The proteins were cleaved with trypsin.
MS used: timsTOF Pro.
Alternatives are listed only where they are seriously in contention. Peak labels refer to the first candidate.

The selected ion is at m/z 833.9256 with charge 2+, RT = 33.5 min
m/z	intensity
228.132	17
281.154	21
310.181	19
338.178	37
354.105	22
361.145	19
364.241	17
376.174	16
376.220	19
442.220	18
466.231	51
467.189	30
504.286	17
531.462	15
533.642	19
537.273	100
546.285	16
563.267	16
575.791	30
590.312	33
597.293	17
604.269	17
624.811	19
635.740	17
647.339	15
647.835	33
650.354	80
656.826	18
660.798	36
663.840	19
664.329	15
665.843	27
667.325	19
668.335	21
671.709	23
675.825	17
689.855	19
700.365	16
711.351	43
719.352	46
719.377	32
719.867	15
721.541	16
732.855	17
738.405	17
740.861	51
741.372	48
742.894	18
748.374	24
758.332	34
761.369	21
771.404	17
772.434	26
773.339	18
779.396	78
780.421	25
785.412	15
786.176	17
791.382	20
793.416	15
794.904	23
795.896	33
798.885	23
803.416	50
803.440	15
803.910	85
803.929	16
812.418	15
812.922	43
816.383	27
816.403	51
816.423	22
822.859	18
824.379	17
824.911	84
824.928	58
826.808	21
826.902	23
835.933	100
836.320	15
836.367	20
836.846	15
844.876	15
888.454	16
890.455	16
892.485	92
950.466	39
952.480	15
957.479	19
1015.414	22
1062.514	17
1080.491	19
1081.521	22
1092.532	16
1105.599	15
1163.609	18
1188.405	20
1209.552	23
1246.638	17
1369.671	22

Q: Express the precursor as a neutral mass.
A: 1665.837 Da, the result of (m/z minus 1.00728) times 2.

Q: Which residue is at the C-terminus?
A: Arginine, symbol R.

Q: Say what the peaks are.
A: 338.178 is y2, 466.231 is y3, 537.273 is y4, 650.354 is y5, 779.396 is y6, 892.485 is y7, 228.132 is b2, 604.269 is b6, 888.454 is b8, 597.293 is y9-NH3++, 711.351 is y12-H2O++, 281.154 is b3-H2O, 656.826 is b12-NH3++, 824.928 is p-H2O++

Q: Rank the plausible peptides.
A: QVAGTM[+15.9949]K[+43.0058]LELAQYR
Probability correct: 0.90

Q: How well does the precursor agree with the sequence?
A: Calc. m/z 833.9327, error -8.5 ppm.

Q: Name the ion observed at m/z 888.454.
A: The ion b8 accounts for m/z 888.454: the first 8 residues (QVAGTMKL), charge 1+.

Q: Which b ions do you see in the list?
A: b2, b6 and b8.